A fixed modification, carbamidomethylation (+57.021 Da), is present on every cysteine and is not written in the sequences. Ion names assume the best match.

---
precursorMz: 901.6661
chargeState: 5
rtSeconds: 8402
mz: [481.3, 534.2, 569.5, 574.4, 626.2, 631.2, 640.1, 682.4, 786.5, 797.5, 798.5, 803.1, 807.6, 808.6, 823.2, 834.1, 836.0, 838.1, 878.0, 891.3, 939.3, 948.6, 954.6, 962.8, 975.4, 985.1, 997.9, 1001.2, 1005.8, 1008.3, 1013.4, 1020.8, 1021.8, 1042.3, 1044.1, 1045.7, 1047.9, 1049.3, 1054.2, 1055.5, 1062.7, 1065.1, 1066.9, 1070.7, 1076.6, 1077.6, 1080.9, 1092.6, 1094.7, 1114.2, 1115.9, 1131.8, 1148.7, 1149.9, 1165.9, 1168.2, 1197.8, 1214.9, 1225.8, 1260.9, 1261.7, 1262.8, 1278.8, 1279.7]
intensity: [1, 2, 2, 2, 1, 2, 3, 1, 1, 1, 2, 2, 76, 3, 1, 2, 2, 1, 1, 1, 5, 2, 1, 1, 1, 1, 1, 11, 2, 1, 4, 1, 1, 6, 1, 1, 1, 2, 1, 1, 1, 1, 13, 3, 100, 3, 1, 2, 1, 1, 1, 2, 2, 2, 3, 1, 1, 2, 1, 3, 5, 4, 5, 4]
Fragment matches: y7 at 798.5 | y28+++ at 1001.2 | y30+++ +PE at 1076.6 | b5 at 569.5 | b9 at 1165.9 | b10 +I at 1278.8 | b10++ at 640.1 | b9-NH3 at 1148.7 | b10-NH3 at 1261.7 | b10-NH3 isotope at 1262.8 | b10 isotope at 1279.7
Best match: QLVDIER(+10.01)DWIPEGEGQSLYIR(+10.01)PFVFATEGALGVGASHQYK(+8.01)
Conf.: uncertain, 45%
Also possible: QLVDLER(+10.01)DWIPEGEGQSLYIR(+10.01)PFVFATEGALGVGASHQYK(+8.01), uncertain, 45%

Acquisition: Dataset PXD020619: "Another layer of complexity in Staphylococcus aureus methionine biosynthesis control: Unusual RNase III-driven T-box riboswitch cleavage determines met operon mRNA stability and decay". Organism: Staphylococcus aureus subsp. aureus str. Newman. The sample was digested using trypsin. Fragmentation by CID. Fragment masses are of low resolution, good to about 0.5 m/z.